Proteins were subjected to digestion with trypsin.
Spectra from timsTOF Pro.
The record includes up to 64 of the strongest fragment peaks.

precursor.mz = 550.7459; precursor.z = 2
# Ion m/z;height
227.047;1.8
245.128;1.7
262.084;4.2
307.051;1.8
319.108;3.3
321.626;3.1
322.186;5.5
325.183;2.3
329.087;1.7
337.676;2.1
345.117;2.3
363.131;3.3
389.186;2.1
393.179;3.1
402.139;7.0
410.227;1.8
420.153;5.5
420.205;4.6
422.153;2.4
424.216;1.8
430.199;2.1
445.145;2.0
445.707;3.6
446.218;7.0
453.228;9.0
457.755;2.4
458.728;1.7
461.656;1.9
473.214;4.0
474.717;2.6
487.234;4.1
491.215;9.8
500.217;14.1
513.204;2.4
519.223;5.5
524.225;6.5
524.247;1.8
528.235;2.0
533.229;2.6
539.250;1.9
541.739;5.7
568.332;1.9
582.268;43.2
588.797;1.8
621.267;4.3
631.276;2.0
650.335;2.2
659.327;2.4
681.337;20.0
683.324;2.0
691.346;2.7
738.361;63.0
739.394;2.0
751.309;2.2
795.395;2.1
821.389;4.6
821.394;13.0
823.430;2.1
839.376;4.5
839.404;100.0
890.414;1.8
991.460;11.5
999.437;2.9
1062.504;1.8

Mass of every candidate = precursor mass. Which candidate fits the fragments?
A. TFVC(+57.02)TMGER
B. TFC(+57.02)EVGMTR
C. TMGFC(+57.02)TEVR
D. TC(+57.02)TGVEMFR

Option D, TC(+57.02)TGVEMFR. Matches (b and y ions) = 2 for A, 2 for B, 2 for C and 13 for D.

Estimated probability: 0.99
Identified fragments: 839.404 is y7, 738.361 is y6, 582.268 is y4, 681.337 is y5, 500.217 is y8^2, 821.394 is y7-18, 491.215 is y8-18^2, 453.228 is y3, 402.139 is b4-18, 541.739 is precursor-18^2, 322.186 is y2, 420.153 is b4, 519.223 is b5, 420.205 is y7^2, 262.084 is b2, 363.131 is b3, 319.108 is int(C(+57.02)TG), 999.437 is y8, 345.117 is b3-18